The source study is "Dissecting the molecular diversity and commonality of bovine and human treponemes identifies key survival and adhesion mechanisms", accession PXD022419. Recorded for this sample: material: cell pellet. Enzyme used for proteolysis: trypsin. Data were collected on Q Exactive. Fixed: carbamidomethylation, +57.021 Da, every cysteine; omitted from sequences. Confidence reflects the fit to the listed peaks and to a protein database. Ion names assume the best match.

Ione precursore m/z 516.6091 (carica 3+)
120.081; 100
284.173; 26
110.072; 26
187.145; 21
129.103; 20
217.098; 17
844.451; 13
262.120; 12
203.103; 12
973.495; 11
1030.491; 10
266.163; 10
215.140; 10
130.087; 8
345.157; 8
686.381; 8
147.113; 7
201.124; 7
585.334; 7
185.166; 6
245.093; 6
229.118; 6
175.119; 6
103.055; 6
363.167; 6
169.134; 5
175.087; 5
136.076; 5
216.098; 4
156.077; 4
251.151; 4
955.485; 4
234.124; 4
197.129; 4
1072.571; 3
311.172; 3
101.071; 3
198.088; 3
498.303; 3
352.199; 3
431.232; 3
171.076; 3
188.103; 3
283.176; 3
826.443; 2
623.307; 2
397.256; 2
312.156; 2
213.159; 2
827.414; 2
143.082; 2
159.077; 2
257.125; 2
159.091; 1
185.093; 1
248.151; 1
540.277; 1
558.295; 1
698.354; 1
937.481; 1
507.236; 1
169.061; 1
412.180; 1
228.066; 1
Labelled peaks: y1 +K 147.113, y2 +H 284.173, y3 +I 397.256, y4 +T 498.303, y5 +S 585.334, y6 +T 686.381, y8 +GT 844.451, y9 +E 973.495, y10 +V 1072.571, b2 +FN 262.120, b3 +T 363.167, y1-H2O 129.103, y1-NH3 130.087, y2-H2O 266.163, y8-H2O 826.443, y8-NH3 827.414, y9-H2O 955.485, b2-NH3 245.093, b3-H2O 345.157, b5-NH3 558.295, a2 234.124, int. GT 159.077, int. TT-H2O 185.093, int. LV-CO 185.166, int. TL-CO 187.145, int. NT-CO 188.103, int. TL-H2O 197.129, int. NT-H2O 198.088, int. VE-CO 201.124, int. TT 203.103, int. LV 213.159, int. TL 215.140, int. NT 216.098, int. VE 229.118, int. IH 251.151, int. TIH 352.199, imm H 110.072, imm F 120.081
Candidate: FNTLVEGTTSTIHK (99%)
Modifications: none; Molecular formula: C68H110N18O23; Monoisotopic mass: 1546.7991 Da; Mass error: +4.1 ppm; Backbone bonds with an ion: 11 of 13; Protein match: DEAD/DEAH box helicase (FUT82_12490, A0AAE6M970); Location: 210-223; Observed mass: 1546.805 Da; Order not shown by the fragments: F1-N2, G7-T8